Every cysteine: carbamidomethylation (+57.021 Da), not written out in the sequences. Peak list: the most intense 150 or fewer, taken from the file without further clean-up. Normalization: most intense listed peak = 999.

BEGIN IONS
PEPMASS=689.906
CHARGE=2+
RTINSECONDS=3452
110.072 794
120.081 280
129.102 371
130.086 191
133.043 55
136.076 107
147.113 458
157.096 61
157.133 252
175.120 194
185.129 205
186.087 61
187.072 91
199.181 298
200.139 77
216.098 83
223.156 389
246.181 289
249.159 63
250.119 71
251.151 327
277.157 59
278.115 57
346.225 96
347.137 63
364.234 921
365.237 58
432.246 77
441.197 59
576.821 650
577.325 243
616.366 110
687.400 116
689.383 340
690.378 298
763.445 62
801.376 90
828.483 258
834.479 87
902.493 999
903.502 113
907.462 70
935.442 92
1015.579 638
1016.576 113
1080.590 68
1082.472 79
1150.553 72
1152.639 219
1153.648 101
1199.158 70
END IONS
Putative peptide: LIHISQAAIGEVK
Confidence: 99%
Competing matches: none
Mods: none
Molecular formula: C62H107N17O18
Calculated monoisotopic mass: 1377.7980 Da
Share of listed intensity explained: 76%
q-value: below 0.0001
Protein match: Nucleoplasmin-like domain-containing protein (A0A3Q7IYY3)
Observed mass: 1377.797 Da
Ion assignments:
ion	m/z
imm H	110.072
y1-H2O	129.102
y1-NH3	130.086
y1	147.113
internal AI-CO	157.133
internal AI	185.129
internal GE	187.072
a2	199.181
internal SQ	216.098
internal IH-CO	223.156
y2	246.181
internal IH	251.151
b3-H2O	346.225
b3	364.234
b3 M+1	365.237
y4	432.246
y11++	576.821
y11++ M+1	577.325
y6	616.366
y7	687.400
b7	763.445
b8	834.479
y9	902.493
y9 M+1	903.502
y10	1015.579
y10 M+1	1016.576
y11	1152.639
y11 M+1	1153.648

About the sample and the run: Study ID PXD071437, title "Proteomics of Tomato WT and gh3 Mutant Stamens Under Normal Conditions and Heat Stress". The origin of the sample is Solanum lycopersicum. Conditions of this sample: strain: Micro-Tom; material: stamens from 10 mm floral buds. Digest: trypsin. Mass spectrometer: Q Exactive.